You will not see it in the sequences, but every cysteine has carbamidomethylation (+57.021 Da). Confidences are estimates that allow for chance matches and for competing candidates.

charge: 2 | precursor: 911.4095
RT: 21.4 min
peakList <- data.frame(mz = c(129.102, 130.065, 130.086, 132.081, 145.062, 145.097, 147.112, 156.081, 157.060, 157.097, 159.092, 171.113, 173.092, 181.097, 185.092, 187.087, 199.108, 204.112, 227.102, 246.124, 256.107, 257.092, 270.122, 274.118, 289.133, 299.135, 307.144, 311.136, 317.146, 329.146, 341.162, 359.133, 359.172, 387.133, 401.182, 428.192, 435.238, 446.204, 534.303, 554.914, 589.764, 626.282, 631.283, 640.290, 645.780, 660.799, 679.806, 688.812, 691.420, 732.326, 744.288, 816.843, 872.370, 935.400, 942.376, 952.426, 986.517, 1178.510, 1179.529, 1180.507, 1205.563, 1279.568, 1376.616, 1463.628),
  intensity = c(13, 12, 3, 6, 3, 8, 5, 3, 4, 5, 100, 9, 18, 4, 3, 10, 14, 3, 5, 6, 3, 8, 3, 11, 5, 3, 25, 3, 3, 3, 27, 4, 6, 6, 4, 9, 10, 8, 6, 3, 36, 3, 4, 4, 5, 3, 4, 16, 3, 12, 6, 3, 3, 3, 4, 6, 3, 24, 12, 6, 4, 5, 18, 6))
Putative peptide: ATWSPTPECEEVKCK (0.99)
Modified residues: only the fixed ones
Theoretical neutral mass: 1820.8073 Da
Mass error: -1.6 ppm
Bond coverage: 10 of 14
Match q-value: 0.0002
Protein: Complement factor H (LOC106595673, A0ABM3CBC1)
Protein's organism: Salmo salar
Residues the ladder does not order: A1-T2, P7-E8, C9-E11
Identified fragments: 147.112 -> y1 +K | 307.144 -> y2 +C | 435.238 -> y3 +K | 534.303 -> y4 +V | 952.426 -> y7 +CEE | 1178.510 -> y9 +PE | 589.764 -> y9(2+) | 1279.568 -> y10 +T | 640.290 -> y10(2+) | 1376.616 -> y11 +P | 688.812 -> y11(2+) | 1463.628 -> y12 +S | 732.326 -> y12(2+) | 173.092 -> b2 +AT | 359.172 -> b3 +W | 446.204 -> b4 +S | 129.102 -> y1-H2O | 130.086 -> y1-NH3 | 289.133 -> y2-H2O | 935.400 -> y7-NH3 | 631.283 -> y10-H2O(2+) | 679.806 -> y11-H2O(2+) | 816.843 -> y13-NH3(2+) | 341.162 -> b3-H2O | 428.192 -> b4-H2O | 145.097 -> a2 | 157.097 -> internal SP-CO | 171.113 -> internal PT-CO | 181.097 -> internal PT-H2O | 185.092 -> internal SP | 199.108 -> internal PT | 227.102 -> internal PE | 246.124 -> internal WS-CO | 256.107 -> internal WS-H2O | 274.118 -> internal WS | 387.133 -> internal PEC | 744.288 -> internal PECEEV | 159.092 -> Imm-W

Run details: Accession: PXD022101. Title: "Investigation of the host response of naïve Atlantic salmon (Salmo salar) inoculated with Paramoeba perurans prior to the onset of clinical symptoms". The specimen is from Salmo salar. Sample details: material: blood serum. The protein sample was treated with trypsin for digestion. MS instrument: Q Exactive | fragmentation: HCD.